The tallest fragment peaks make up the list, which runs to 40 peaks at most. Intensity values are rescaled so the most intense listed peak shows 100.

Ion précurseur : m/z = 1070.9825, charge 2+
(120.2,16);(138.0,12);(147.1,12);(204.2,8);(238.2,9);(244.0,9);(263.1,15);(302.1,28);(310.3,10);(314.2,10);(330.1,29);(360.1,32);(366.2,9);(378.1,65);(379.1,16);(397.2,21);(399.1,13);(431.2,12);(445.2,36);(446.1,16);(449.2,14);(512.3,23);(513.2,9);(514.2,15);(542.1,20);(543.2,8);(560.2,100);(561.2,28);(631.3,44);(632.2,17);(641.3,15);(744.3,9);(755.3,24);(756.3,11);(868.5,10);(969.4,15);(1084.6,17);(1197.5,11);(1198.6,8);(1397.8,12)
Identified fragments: 120.2 is immonium F | 147.1 is y1 | 302.1 is a3 | 310.3 is y2 | 330.1 is b3 | 397.2 is y3 | 445.2 is b4 | 512.3 is y4 | 513.2 is y4 13C | 542.1 is b5-H2O | 560.2 is b5 | 561.2 is b5 13C | 631.3 is b6 | 632.2 is b6 13C | 641.3 is y5 | 744.3 is b7 | 755.3 is y6 | 756.3 is y6 13C | 868.5 is y7 | 969.4 is y8 | 1084.6 is y9 | 1197.5 is y10 | 1198.6 is y10 13C | 1397.8 is y12
Best candidate: [Ammonia-loss]-QAFDDAIAELDTLNEDSYK
Reliability: 99%
PTMs: ammonia loss on the N-terminus
Monoisotopic mass: 2139.9484 Da
Error: +0.9 ppm
Explained intensity: 66%
Bond coverage: 15 of 18
From protein: 14-3-3 protein eta (Ywhah, P68510)
Residues: 199-217
Precursor neutral mass: 2139.950 Da
Residues the ladder does not order: Q1-F3, A8-E9

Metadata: The sample analysed here came from Mus musculus. For these measurements the instrument was Orbitrap Fusion Lumos. Fragments were measured at unit resolution, so match them within 0.5 m/z.